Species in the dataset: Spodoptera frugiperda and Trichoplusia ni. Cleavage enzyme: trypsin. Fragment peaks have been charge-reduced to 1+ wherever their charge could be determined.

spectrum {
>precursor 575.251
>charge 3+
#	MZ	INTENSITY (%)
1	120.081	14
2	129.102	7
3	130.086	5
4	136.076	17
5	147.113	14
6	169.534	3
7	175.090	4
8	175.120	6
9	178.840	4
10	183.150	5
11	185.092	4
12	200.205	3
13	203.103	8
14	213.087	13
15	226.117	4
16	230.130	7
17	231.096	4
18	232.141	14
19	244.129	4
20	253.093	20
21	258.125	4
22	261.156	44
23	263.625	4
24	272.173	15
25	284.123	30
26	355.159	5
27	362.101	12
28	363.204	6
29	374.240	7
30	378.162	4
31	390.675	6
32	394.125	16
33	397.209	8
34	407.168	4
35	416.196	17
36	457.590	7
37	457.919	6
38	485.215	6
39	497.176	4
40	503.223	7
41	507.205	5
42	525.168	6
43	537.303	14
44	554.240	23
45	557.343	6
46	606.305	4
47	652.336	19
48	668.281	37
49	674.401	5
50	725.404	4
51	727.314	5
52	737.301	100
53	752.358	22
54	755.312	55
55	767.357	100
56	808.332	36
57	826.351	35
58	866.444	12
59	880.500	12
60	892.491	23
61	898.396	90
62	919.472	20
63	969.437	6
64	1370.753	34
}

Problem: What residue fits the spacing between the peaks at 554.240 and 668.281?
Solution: The step is 114.041; asparagine (N) has residue mass 114.043 and matches it.

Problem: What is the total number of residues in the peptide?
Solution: It contains 15 residues.

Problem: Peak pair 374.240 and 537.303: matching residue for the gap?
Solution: Gap of 163.063 observed, consistent with residue mass 163.063 for tyrosine (Y).

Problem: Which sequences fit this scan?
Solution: DHPGFNSAMDDYINK
Confidence: high, 99%

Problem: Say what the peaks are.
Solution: {"120.081": "immonium F", "129.102": "y1-H2O+", "130.086": "y1-NH3+", "136.076": "immonium Y", "147.113": "y1+", "244.129": "y2-NH3+", "253.093": "b2+", "261.156": "y2+", "362.101": "internal MDD", "374.240": "y3+", "378.162": "b7++", "394.125": "internal DDY", "407.168": "b4+", "416.196": "internal PGFN", "503.223": "internal PGFNS", "507.205": "internal DDYI", "525.168": "internal MDDY", "537.303": "y4+", "554.240": "b5+", "652.336": "y5+", "668.281": "b6+", "727.314": "a7+", "737.301": "b7-H2O+", "755.312": "b7+", "767.357": "y6+", "808.332": "b8-H2O+", "826.351": "b8+", "898.396": "y7+", "969.437": "y8+"}

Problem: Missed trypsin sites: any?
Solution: There are none.